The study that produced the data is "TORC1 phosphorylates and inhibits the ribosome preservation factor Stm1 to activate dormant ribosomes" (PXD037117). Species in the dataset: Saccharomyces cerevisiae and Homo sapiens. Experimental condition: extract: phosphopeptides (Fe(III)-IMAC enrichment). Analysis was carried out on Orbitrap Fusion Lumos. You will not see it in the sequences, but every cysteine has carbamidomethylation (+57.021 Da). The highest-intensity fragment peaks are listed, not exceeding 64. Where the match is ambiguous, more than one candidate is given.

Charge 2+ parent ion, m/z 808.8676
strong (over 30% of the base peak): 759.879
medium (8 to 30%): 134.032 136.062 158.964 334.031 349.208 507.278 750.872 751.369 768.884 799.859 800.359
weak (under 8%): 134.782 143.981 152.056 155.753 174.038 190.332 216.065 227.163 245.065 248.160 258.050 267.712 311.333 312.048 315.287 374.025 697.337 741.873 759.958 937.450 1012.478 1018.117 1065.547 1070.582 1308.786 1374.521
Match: unknown
Measured neutral mass: 1615.721 Da